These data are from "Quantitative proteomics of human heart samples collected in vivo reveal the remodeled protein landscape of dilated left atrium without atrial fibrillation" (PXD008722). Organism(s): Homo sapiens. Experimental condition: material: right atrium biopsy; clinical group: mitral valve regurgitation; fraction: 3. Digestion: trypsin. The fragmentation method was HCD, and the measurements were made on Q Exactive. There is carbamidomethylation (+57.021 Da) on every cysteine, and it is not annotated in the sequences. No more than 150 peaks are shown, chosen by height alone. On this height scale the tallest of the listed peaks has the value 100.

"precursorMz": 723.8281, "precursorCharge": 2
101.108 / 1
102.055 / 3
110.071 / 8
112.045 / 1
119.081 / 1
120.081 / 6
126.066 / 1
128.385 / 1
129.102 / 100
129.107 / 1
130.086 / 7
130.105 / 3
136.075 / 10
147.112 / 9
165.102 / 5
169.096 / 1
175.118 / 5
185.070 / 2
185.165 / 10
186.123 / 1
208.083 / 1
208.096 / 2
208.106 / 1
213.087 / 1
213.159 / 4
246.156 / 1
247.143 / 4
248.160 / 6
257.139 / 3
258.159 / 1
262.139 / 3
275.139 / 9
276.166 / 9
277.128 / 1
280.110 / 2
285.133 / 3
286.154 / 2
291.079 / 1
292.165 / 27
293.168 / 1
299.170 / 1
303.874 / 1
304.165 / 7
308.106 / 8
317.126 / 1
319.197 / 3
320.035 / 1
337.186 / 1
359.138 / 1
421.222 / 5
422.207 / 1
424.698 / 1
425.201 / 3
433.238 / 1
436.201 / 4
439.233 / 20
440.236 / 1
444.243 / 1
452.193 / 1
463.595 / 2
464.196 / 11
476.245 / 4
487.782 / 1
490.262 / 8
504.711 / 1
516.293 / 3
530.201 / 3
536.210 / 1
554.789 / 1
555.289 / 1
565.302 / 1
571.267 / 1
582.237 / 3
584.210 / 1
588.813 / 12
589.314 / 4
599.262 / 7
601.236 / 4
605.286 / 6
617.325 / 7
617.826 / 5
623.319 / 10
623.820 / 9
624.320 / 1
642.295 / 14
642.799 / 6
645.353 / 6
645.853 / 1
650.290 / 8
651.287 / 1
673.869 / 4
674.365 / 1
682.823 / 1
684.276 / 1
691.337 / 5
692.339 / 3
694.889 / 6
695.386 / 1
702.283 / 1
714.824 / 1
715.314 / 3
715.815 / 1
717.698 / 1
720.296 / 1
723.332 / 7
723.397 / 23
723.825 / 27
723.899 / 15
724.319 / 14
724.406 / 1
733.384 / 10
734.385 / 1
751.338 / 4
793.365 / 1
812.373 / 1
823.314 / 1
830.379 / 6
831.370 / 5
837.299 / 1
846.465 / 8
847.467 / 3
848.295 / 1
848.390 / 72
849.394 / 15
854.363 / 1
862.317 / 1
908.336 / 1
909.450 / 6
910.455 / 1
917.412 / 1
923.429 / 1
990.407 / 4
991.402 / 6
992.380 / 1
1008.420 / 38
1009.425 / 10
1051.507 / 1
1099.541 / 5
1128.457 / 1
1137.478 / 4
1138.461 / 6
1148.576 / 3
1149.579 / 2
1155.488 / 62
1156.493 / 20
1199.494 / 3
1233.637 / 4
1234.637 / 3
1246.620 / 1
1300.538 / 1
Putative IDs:
* YKFCPTCGNATK (confident)
Modifications: only the fixed ones
Formula: C62H95N17O19S2
Precursor mass error: -1.0 ppm
Bonds covered: 11 of 11
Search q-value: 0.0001
From protein: NAD-capped RNA hydrolase NUDT12 (NUDT12, Q9BQG2)
Residues: 281-292
Observed mass: 1445.642 Da
Order not fixed by the main ion series: none
Assigned peaks: K immonium = 101.108, F immonium = 120.081, y1-H2O = 129.102, y1-NH3 = 130.086, y1-H2O iso1 = 130.105, Y immonium = 136.075, y1 = 147.112, y2 = 248.160, b2-NH3 = 275.139, internal-FC-CO = 280.110, b2 = 292.165, b2 iso1 = 293.168, internal-FC = 308.106, y3 = 319.197, internal-CPT = 359.138, b3-H2O = 421.222, b3-NH3 = 422.207, y8 2+ = 424.698, y4 = 433.238, internal-KFC = 436.201, b3 = 439.233, b3 iso1 = 440.236, y5 = 490.262, y9 2+ = 504.711, internal-PTCGN = 530.201, a4 = 571.267, b4-NH3 = 582.237, b4 = 599.262, internal-PTCGNA = 601.236, y11 2+ = 642.295, y11 2+ iso1 = 642.799, y6 = 650.290, prec-H2O 2+ = 714.824, prec-NH3 2+ = 715.314, prec-NH3 2+ iso1 = 715.815, prec 2+ = 723.825, y7 = 751.338, y8-H2O = 830.379, y8-NH3 = 831.370, y8 = 848.390, y8 iso1 = 849.394, y9-H2O = 990.407, y9-NH3 = 991.402, y9 = 1008.420, y9 iso1 = 1009.425, b9 = 1128.457, y10-H2O = 1137.478, y10-NH3 = 1138.461, y10 = 1155.488, y10 iso1 = 1156.493, b10 = 1199.494, b11 = 1300.538